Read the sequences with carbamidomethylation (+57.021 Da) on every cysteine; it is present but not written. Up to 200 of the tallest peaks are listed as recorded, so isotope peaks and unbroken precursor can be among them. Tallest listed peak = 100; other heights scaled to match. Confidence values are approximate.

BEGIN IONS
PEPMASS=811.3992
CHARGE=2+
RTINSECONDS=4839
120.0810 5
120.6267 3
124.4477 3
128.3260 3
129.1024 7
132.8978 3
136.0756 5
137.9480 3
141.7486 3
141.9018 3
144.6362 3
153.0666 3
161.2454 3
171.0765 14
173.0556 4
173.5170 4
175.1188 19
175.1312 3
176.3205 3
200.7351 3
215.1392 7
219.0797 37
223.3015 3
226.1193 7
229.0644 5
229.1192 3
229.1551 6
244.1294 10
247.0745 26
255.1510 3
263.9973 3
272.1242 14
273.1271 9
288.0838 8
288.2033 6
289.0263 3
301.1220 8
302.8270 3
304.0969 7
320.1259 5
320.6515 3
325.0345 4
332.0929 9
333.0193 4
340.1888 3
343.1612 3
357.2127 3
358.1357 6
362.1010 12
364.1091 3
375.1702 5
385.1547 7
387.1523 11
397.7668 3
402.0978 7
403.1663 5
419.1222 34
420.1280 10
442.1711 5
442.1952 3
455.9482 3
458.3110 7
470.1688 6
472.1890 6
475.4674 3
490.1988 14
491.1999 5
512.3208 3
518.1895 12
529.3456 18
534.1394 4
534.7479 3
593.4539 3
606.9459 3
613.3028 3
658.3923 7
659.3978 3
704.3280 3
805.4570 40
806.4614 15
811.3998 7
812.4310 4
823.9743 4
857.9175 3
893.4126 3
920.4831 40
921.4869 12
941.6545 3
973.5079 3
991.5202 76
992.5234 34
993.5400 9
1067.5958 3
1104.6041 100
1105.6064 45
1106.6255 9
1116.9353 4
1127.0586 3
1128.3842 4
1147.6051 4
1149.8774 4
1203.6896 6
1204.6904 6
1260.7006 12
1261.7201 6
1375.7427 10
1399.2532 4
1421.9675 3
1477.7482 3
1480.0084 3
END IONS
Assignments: y1 +R at 175.1188; y2 +L at 288.2033; y4 +GL at 458.3110; y5 +A at 529.3456; y6 +E at 658.3923; y7 +F at 805.4570; y8 +D at 920.4831; y9 +A at 991.5202; y10 +L at 1104.6041; y12 +GV at 1260.7006; b2 +DM at 247.0745; b3 +D at 362.1010; b4 +G at 419.1222; b5 +V at 518.1895; y5-NH3 at 512.3208; y9-H2O at 973.5079; b2-H2O at 229.0644; a2 at 219.0797; a5 at 490.1988; prec++ at 811.3998; int DG at 173.0556; int DGV at 272.1242; int MDG at 304.0969; int MDGV at 403.1663; F immonium at 120.0810; b4 13C at 420.1280; a5 13C at 491.1999; y6 13C at 659.3978; y7 13C at 806.4614; y8 13C at 921.4869; y9 13C at 992.5234; y10 13C at 1105.6064
Ranking:
1. DMDGVLADFEAGLLR (near certain)
Molecular formula: C70H112N18O24S | Mass error: +1.3 ppm | Intensity explained: 64% | Bonds covered: 12 of 14 | From protein: 5'(3')-deoxyribonucleotidase, cytosolic type (NT5C, Q8TCD5) | Position in protein: 10-24 | Precursor neutral mass: 1620.784 Da

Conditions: Taxon: Homo sapiens. Experimental condition: clinical group: histologically normal; time: adult; material: monocytes; extract: basic reversed-phase peptide fractionation; method: basic reversed-phase fractionation, LTQ Orbitrap Elite; fraction: 14. Fragmentation was done with HCD.